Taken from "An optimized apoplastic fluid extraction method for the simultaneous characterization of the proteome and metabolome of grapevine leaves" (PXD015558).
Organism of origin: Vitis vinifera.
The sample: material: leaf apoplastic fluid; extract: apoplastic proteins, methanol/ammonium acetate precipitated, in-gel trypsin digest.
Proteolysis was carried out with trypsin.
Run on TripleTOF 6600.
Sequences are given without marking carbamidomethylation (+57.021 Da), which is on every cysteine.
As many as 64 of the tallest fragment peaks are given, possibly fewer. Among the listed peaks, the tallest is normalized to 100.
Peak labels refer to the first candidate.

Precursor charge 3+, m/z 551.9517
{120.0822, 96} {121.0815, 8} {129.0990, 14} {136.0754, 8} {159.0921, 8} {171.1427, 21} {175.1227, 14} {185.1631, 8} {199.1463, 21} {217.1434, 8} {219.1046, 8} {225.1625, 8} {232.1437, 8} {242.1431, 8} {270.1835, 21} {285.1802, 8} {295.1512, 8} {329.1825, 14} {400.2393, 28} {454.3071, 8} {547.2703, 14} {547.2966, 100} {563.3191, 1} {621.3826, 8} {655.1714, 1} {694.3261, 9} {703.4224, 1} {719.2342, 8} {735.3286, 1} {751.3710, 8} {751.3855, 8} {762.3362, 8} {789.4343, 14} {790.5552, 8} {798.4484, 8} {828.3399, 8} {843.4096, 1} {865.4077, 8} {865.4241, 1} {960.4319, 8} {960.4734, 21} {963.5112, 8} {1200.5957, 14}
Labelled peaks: 175.12 -> y(1) | 232.14 -> y(2) | 329.18 -> y(3) | 400.24 -> y(4) | 547.30 -> y(5) | 751.39 -> y(7) | 865.42 -> y(8) | 1200.60 -> y(11) | 199.15 -> b(2) | 270.18 -> b(3) | 454.31 -> b(5) | 789.43 -> b(8) | 960.47 -> b(10) | 171.14 -> a(2) | 295.15 -> int(FF) | 120.08 -> imm. F | 136.08 -> imm. Y
Sequences that fit:
  VVAALGYDNGFFAPGR	99%
Modifications: none | Formula: C77H112N20O21 | Monoisotopic mass: 1652.8311 Da